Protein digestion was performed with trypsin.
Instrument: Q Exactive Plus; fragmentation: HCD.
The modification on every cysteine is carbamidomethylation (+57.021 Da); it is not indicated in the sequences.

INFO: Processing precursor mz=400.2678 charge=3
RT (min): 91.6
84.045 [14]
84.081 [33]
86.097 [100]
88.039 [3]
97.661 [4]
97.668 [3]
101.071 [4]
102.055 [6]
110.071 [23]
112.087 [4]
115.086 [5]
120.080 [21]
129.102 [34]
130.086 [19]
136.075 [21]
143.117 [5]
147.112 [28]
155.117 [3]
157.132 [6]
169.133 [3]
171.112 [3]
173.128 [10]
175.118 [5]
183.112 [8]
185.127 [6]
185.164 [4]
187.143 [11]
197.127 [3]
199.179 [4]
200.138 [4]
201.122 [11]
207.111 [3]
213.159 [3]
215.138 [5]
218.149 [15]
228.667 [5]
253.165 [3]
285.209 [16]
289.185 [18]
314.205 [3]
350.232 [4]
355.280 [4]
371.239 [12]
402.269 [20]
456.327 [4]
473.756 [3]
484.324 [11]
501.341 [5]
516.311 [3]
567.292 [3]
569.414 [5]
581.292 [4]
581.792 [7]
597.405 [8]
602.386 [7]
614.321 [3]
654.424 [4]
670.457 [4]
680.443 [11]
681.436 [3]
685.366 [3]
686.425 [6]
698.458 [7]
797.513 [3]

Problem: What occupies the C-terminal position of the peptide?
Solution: K = lysine.

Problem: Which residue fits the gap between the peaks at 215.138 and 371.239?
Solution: Here the gap is 156.101, a match for arginine (R) with its residue mass of 156.101.

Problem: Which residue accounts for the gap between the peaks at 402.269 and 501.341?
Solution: For a gap of 99.072, the match is valine (V), with residue mass 99.068.

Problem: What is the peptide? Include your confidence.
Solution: TLRLITVLAAK
Confidence: 99%

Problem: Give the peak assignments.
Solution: 147.112: y1; 218.149: y2; 289.185: y3; 402.269: y4; 501.341: y5; 602.386: y6; 215.138: b2; 371.239: b3; 484.324: b4; 597.405: b5; 698.458: b6; 797.513: b7; 129.102: y1-H2O; 130.086: y1-NH3; 200.138: y2-H2O; 201.122: y2-NH3; 197.127: b2-H2O; 680.443: b6-H2O; 187.143: a2; 456.327: a4; 569.414: a5; 670.457: a6; 157.132: internal-LA-CO; 185.127: internal-LA; 185.164: internal-VL-CO; 213.159: internal-VL; 314.205: internal-ITV; 84.081: immonium K-NH3; 86.097: immonium L/I; 112.087: immonium R-NH3

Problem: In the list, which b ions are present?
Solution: b2, b3, b4, b5, b6 and b7.

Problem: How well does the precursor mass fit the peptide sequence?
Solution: Referenced to the computed m/z of 400.2676, the error is +0.6 ppm.

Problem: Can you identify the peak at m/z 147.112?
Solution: Ion y1 is the peak at m/z 147.112: the last residue (K), charge 1+.